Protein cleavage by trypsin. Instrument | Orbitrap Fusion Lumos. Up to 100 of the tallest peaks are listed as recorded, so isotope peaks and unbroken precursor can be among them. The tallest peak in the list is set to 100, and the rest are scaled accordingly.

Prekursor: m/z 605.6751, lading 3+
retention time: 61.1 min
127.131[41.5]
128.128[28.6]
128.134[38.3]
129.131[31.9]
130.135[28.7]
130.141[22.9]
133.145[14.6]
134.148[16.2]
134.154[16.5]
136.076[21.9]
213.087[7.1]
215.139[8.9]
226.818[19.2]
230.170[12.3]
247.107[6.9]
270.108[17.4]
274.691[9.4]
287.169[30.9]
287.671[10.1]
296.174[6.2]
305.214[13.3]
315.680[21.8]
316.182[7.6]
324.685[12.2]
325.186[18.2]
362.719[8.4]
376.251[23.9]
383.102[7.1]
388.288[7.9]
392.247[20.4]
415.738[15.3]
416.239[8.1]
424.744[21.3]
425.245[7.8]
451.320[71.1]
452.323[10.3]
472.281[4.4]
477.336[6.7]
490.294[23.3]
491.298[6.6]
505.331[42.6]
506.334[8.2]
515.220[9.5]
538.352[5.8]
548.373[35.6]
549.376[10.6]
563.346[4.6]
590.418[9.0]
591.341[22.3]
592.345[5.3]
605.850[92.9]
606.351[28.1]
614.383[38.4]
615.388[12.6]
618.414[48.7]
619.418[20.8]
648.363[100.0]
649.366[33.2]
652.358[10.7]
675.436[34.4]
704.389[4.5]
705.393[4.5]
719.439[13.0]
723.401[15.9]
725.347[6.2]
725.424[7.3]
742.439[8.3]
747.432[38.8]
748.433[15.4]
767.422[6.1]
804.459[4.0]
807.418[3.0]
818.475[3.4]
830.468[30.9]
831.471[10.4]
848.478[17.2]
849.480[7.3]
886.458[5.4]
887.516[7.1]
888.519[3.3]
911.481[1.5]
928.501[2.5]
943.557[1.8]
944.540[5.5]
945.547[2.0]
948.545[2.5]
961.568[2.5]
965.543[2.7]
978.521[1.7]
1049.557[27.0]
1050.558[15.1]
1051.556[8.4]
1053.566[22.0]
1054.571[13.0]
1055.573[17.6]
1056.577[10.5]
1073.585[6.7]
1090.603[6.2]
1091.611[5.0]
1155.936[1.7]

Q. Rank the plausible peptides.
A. (tmtpro)-SLIGPDGEQYK(tmtpro), probability 99%

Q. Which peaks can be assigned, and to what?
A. 127.131 tag reporter, 128.128 tag reporter, 128.134 tag reporter, 129.131 tag reporter, 130.135 tag reporter, 130.141 tag reporter, 133.145 tag reporter, 134.148 tag reporter, 134.154 tag reporter, 136.076 imm Y, 270.108 int. GPD, 305.214 whole tag, 392.247 b1, 451.320 y1, 452.323 y1 isotope, 477.336 a2, 505.331 b2, 506.334 b2 isotope, 590.418 a3, 614.383 y2, 615.388 y2 isotope, 618.414 b3, 619.418 b3 isotope, 675.436 b4, 742.439 y3, 887.516 b6, 888.519 b6 isotope, 911.481 y5-NH3, 928.501 y5, 944.540 b7, 945.547 b7 isotope, 1055.573 b8-H2O, 1056.577 b8-H2O isotope, 1073.585 b8

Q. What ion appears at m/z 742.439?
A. For m/z 742.439, the assignment is y3: the last 3 residues (QYK), charge 1+.

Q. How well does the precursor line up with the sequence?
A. -2.0 ppm, based on a calculated m/z of 605.6763.

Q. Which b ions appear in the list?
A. b1, b2, b3, b4, b6, b7 and b8.